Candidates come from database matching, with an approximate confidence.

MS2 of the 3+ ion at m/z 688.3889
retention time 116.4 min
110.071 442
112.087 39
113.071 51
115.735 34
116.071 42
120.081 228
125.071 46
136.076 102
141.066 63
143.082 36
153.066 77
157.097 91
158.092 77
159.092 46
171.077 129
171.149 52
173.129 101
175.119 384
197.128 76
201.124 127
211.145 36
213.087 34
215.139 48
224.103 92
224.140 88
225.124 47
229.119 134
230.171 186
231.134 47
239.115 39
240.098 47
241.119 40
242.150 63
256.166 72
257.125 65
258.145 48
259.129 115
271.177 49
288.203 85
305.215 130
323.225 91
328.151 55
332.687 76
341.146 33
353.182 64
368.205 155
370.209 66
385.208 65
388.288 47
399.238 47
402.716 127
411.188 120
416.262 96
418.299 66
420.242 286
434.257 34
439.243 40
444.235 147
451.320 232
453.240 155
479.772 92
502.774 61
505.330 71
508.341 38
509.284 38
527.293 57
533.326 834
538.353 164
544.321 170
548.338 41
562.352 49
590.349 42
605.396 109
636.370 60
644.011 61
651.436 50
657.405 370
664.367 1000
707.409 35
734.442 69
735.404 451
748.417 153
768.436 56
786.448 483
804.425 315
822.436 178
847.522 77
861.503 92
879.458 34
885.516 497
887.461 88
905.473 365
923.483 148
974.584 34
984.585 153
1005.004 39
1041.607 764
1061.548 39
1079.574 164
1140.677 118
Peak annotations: 175.12: y(1), 288.20: y(2), 416.26: y(3), 544.32: y(4), 657.41: y(5), 786.45: y(6), 885.52: y(7), 984.59: y(8), 1041.61: y(9), 1140.68: y(10), 420.24: b(1), 533.33: b(2), 664.37: b(3), 735.40: b(4), 822.44: b(5), 923.48: b(6), 1079.57: b(8), 158.09: y(1)-NH3, 271.18: y(2)-NH3, 399.24: y(3)-NH3, 527.29: y(4)-NH3, 768.44: y(6)-H2O, 434.26: y(7)-H2O(2+), 804.43: b(5)-H2O, 905.47: b(6)-H2O, 505.33: a(2), 636.37: a(3), 707.41: a(4), 157.10: internal-VG, 173.13: internal-TV-CO, 201.12: internal-TV, 229.12: internal-VE, 242.15: internal-IQ, 256.17: internal-VGV, 257.13: internal-QQ, 258.15: internal-TVG, 370.21: internal-IQQ, 385.21: internal-GVVE, 112.09: imm. R-NH3, 305.22: cleaved tag
Top candidate: [TMTpro]-DLMASTVGVVEIQQLR
Conf.: confident, 99%
Cleavages seen: 15 of 15 | Source protein: Rho guanine nucleotide exchange factor 10 (ARHGEF10, O15013) | Species: Homo sapiens | Neutral mass: 2062.145 Da

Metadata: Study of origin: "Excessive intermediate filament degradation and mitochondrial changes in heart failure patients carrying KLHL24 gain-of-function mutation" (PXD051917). The sample originates from Homo sapiens. The protease here was trypsin. Precursors were fragmented using HCD; instrument: Orbitrap Exploris 480.